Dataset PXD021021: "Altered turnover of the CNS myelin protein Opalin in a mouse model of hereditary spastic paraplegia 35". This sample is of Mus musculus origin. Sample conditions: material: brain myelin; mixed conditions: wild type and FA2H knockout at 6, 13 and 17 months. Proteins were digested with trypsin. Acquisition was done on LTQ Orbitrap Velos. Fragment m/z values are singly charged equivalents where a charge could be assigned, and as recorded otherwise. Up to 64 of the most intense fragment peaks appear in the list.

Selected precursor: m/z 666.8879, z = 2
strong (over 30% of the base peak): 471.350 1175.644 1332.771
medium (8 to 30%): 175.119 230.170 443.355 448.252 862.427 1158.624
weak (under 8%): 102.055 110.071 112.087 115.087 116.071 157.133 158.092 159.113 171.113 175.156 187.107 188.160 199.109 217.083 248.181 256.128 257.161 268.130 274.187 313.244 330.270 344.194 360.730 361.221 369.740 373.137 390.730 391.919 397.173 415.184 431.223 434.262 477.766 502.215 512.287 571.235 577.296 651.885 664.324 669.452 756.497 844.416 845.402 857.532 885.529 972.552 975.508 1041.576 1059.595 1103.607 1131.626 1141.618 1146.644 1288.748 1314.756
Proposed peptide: [+229.1629]-KLPTSESSVR [0.75] / K[+229.1629]LPTSESSVR [0.25]
Positional isomers that this scan does not fully resolve.
Precursor neutral mass: 1331.761 Da
Fragment assignments for the leading candidate: imm(E) (102.055), imm(R-NH3) (112.087), y1-NH3+ (158.092), y1+ (175.119), whole tag (230.170), y2-NH3+ (257.161), y2+ (274.187), a1+ (330.270), y3-NH3+ (344.194), y3+ (361.221), b5-H2O++ (369.740), int. PTSE (415.184), y4-NH3+ (431.223), b6-H2O++ (434.262), a2+ (443.355), y4+ (448.252), b2+ (471.350), int. PTSES (502.215), y5+ (577.296), y6+ (664.324), b4+ (669.452), b5+ (756.497), y8-H2O+ (844.416), y8-NH3+ (845.402), a6+ (857.532), y8+ (862.427), b6+ (885.529), b7+ (972.552), y9+ (975.508), b8-H2O+ (1041.576), b8+ (1059.595), b9-NH3+ (1141.618), precursor+ (1332.771)